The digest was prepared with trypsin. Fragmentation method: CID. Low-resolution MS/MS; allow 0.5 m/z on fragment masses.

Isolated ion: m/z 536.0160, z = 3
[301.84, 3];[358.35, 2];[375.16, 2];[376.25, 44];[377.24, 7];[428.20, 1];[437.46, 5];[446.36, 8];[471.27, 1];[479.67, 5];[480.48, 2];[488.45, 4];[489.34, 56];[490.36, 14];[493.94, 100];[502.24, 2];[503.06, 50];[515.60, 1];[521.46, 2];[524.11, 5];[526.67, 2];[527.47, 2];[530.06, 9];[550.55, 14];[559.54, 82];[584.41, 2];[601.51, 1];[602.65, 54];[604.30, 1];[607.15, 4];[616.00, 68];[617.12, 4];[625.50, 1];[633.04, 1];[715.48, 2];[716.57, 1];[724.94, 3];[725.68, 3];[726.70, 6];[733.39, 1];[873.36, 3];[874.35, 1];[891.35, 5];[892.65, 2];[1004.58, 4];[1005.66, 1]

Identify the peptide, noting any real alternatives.
[TMT6plex]-FVGSLGTIIIK[TMT6plex]
Posterior probability: 99%

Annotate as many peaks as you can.
y3²⁺ = 301.84; y1 = 376.25; b1 = 377.24; b7²⁺ = 446.36; y2 = 489.34; y2 iso1 = 490.36; y7²⁺ = 493.94; b8²⁺ = 503.06; prec-H2O³⁺ = 530.06; b9-H2O²⁺ = 550.55; b9²⁺ = 559.54; b10²⁺ = 616.00; b5 = 733.39; b7 = 891.35; b8 = 1004.58; b8 iso1 = 1005.66

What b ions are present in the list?
b1, b5, b7, b8, b9 and b10.

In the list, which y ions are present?
y1, y2, y3 and y7.

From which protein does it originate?
Myotubularin-related protein 9 (MTMR9, Q96QG7), residues 62 to 72.

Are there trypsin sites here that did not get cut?
No missed sites.